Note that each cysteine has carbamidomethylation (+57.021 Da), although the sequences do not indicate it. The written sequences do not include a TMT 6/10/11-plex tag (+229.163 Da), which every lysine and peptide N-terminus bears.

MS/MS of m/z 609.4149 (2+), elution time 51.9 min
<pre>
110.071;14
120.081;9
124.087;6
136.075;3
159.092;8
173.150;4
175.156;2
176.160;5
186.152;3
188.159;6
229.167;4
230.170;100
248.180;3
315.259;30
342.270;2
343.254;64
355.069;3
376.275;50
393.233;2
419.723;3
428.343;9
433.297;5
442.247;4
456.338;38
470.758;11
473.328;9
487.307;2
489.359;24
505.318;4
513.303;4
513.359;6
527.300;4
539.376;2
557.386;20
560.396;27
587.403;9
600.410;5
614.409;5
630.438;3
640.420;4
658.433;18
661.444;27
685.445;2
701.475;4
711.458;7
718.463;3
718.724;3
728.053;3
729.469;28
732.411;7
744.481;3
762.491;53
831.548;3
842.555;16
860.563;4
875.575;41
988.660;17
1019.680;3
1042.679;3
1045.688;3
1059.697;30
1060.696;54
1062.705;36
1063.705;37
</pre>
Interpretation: LITTALK
Confidence in the match: secure
Modifications: only the fixed ones | Theoretical neutral mass: 1216.8161 Da | Bond coverage: 6 of 6 | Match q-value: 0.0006 | Neutral mass: 1216.815 Da
Interpreted peaks: intact tag (230.17), b1 (343.25), y5 (762.49), y1 (376.28), y6 (875.58), b2 (456.34), a1 (315.26), b5 (729.47), y4 (661.44), y3 (560.40), y2 (489.36), b3 (557.39), b4 (658.43), b6 (842.56), a2 (428.34), b5-H2O (711.46), precursor-H2O^2 (600.41), b4-H2O (640.42), a5 (701.48), a4 (630.44), y5-H2O (744.48), b3-H2O (539.38)

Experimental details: Sample origin: Mus musculus. The sample: strain: C57BL/6N; sex: male and female mixed in TMT set. Digested with trypsin. Note that the data were acquired on Orbitrap Exploris 240 with HCD fragmentation.